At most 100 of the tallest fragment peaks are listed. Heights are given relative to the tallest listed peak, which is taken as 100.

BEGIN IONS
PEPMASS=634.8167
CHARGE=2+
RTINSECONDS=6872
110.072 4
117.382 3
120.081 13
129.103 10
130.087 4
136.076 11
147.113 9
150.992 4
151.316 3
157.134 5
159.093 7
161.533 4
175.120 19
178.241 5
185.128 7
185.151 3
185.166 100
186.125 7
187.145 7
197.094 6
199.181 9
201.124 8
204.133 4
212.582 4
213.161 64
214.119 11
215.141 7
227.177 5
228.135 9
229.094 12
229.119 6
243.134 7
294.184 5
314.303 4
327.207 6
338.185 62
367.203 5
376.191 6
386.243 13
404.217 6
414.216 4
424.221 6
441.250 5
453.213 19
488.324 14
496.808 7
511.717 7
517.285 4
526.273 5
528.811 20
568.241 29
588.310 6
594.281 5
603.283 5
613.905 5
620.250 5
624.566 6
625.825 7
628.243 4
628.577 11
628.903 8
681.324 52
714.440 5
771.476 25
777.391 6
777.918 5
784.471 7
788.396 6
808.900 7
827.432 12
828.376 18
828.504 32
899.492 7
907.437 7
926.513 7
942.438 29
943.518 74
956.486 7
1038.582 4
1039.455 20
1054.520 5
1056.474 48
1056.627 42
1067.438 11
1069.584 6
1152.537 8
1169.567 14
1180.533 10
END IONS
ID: VLNNFLDDYR
Assignment confidence: high
Formula: C57H85N15O18
Monoisotopic mass: 1267.6197 Da
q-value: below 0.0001
Protein match: UDP-Glucose Glycoprotein glucosylTransferase (uggt-1, Q9GPA0)
Protein's organism: Caenorhabditis elegans
Residues the ladder does not order: none
Matched peaks: y1 = 175.120; y2 = 338.185; y3 = 453.213; y4 = 568.241; y5 = 681.324; y7 = 942.438; y8 = 1056.474; y9 = 1169.567; b2 = 213.161; b3 = 327.207; b4 = 441.250; b5 = 588.310; y8-NH3 = 1039.455; y9-NH3 = 1152.537; b4-NH3 = 424.221; a2 = 185.166; prec-H2O++ = 625.825; LD-CO internal = 201.124; LN internal = 228.135; NN internal = 229.094; LD internal = 229.119; FLD internal = 376.191; immonium F = 120.081; immonium Y = 136.076

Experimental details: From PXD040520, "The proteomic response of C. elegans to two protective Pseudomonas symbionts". The origin of the sample is Caenorhabditis elegans. Experimental condition: material: whole body; genotype: wild type; treatment: Pseudomonas lurida MYb11; time: 12 h post L4 (young adult); medium: peptone-free medium plates. Proteins were subjected to digestion with trypsin. Mass spectrometer Orbitrap Fusion Lumos, fragmentation HCD.